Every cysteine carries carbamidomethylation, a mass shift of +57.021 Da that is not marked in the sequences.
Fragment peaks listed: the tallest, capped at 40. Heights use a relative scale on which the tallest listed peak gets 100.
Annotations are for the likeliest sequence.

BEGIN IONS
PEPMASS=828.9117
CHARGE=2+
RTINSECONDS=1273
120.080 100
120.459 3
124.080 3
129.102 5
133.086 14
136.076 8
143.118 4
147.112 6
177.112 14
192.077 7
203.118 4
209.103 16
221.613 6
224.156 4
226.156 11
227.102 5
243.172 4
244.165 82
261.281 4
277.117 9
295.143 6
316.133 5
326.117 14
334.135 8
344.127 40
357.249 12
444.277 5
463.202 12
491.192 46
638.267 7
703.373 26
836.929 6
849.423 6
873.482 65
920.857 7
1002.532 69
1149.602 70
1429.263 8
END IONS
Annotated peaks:
- 120.08: immonium F
- 129.10: y1-H2O
- 147.11: y1
- 226.16: y2-H2O
- 244.17: y2
- 277.12: internal FE
- 295.14: internal FF
- 316.13: internal FEG-H2O
- 334.14: internal FEG
- 357.25: y3
- 444.28: y4
- 703.37: y6
- 873.48: y8
- 1002.53: y9
- 1149.60: y10
Interpretation: CSLFFEGLCVSLPK
Confidence in the match: almost certain
Other contenders: none
Elemental formula: C75H117N17O21S2
Monoisotopic mass: 1655.8051 Da
Mass error: +2.2 ppm
Matched intensity: 67%
Backbone bonds with an ion: 8 of 13
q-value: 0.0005
Protein's organism: Helicobacter pylori
Observed mass: 1655.809 Da
Residues whose order the peaks leave open: C1-F4, G7-L8, C9-V10

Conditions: The proteins underwent trypsin digestion.